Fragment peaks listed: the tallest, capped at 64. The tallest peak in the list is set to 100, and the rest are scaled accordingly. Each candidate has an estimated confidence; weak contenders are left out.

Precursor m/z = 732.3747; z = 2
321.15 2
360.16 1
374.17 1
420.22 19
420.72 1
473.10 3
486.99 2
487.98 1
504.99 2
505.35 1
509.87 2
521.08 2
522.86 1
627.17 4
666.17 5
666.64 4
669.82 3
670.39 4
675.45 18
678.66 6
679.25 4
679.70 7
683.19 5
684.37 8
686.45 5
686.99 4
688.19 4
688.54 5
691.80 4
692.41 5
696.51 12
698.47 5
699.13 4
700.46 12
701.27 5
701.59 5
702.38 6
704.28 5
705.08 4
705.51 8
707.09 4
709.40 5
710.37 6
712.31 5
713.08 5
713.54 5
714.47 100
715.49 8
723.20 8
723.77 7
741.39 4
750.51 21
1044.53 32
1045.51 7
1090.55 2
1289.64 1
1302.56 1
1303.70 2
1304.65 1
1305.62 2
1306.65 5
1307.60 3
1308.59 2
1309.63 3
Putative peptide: (+304.21)-DPSATGQEGAAR
Conf.: strong
Competing matches: none found
Modified residues: a TMTpro tag on the N-terminus; Elemental formula: C53[13C]7H99N17[15N]2O23; Precursor mass error: +0.8 ppm; Matched intensity: 22%; Bond coverage: 5 of 11; Source protein: Aminopeptidase N (KY5_1979c, A0A291Q691); Organism: Streptomyces formicae; Neutral mass: 1462.735 Da; Order not shown by the fragments: P2-A4, G6-E8, G9-A11
What each peak is:
420.22: b(1)
670.39: y(7)-H2O
675.45: b(4)
688.54: y(7)
723.20: prec-H2O++
1044.53: y(11)
1045.51: y(11) isotope
1090.55: b(8)
1289.64: b(11)

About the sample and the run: The biological source of the sample is Streptomyces formicae. The sample: material: whole-cell biomass; medium: SFM agar; time: 5 days growth. The proteins were cleaved with trypsin. Recorded with CID fragmentation (instrument: Orbitrap Eclipse). The fragment scans are low resolution (about ±0.5 m/z).